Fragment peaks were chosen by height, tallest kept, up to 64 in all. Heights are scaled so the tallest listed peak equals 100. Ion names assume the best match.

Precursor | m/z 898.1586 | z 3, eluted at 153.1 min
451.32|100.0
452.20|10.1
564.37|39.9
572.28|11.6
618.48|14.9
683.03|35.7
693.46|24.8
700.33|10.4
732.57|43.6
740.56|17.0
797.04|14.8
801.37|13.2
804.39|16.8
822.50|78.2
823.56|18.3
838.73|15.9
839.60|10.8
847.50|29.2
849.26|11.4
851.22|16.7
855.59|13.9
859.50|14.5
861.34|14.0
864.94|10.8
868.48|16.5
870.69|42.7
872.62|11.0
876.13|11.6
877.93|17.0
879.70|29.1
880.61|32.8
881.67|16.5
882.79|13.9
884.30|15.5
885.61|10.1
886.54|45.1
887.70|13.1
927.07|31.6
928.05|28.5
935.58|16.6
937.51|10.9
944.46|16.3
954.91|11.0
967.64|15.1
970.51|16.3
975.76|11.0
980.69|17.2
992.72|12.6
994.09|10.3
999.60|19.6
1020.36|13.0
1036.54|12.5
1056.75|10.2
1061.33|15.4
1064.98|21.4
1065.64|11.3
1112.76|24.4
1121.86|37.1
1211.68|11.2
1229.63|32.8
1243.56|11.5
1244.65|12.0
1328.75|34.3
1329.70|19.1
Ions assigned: y(1) at 451.32 | y(1)+i at 452.20 | y(2) at 564.37 | b(5) at 572.28 | y(8)(2+) at 618.48 | y(9)(2+) at 683.03 | y(3) at 693.46 | b(6) at 700.33 | y(10)(2+) at 732.57 | y(11)(2+) at 797.04 | y(4) at 822.50 | y(4)+i at 823.56 | y(12)(2+) at 847.50 | b(8)-H2O at 868.48 | b(16)-H2O(2+) at 870.69 | b(16)(2+) at 879.70 | b(8) at 886.54 | b(8)+i at 887.70 | b(17)-H2O(2+) at 927.07 | y(5) at 935.58 | b(9) at 999.60 | y(6) at 1036.54 | y(16)(2+) at 1061.33 | b(19)(2+) at 1064.98 | b(20)-H2O(2+) at 1112.76 | b(20)(2+) at 1121.86 | b(11) at 1229.63 | b(12) at 1328.75 | b(12)+i at 1329.70
Possible identities:
1. TEDLIQSVLTEVEAQTIEELK[TMTpro] (prob. 0.99)
PTMs: a TMTpro tag on K21 | Error: +5.5 ppm | Intensity explained: 63% | Bonds covered: 14 of 20 | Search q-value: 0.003 | Protein: 1-phosphatidylinositol 4,5-bisphosphate phosphodiesterase beta-1 (PLCB1, Q9NQ66) | Precursor neutral mass: 2691.454 Da | Order taken from the database: T1-I5, S7-V8, A14-Q15

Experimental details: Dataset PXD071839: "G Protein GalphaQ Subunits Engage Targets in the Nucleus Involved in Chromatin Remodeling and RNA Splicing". Organism: Homo sapiens. Recorded for this sample: strain: HEK293A; material: cells; extract: streptavidin pulldown of biotinylated proteins; multiplexed conditions: Galphaq(Q209L)-TurboID, Galphaq(wild type)-TurboID, TurboID-CaaX control. Protein cleavage by trypsin. How were the spectra acquired? On Orbitrap Fusion, using CID. Fragment masses are of low resolution, good to about 0.5 m/z.